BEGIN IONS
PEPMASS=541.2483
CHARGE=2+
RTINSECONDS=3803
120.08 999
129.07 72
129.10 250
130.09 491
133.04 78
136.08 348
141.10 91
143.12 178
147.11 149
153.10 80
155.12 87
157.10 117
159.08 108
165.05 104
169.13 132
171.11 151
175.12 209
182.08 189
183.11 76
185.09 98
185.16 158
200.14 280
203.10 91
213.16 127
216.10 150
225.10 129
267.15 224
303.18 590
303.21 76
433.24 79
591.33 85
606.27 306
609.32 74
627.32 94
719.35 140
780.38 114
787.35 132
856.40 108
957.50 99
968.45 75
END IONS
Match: FFC[Carbamidomethyl]GHAGTGK
Estimated probability: 85%
Close rivals: none of these (prob. 15%)
Calculated mass: 1080.4811 Da
Matched intensity: 37%
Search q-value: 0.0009
From protein: ATP-ase (Rmet_2638, Q1LK11)
Taxon: Cupriavidus metallidurans
Termini: one end was not made by the enzyme
Stretches of unproven order: G4-H5, A6-G9
Fragment ions:
120.08 Imm-F
129.10 y(1)-H2O
130.09 y(1)-NH3
133.04 Imm-C(cam)
147.11 y(1)
216.10 int. GTG
267.15 a(2)
433.24 y(5)
627.32 y(7)
787.35 y(8)

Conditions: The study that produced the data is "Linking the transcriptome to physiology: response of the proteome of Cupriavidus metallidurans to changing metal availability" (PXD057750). Sample from Cupriavidus metallidurans CH34. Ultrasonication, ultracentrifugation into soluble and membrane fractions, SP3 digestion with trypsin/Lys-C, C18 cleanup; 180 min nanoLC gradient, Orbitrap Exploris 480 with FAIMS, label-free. Enzyme: trypsin. Instrument and fragmentation method: Orbitrap Exploris 480, HCD.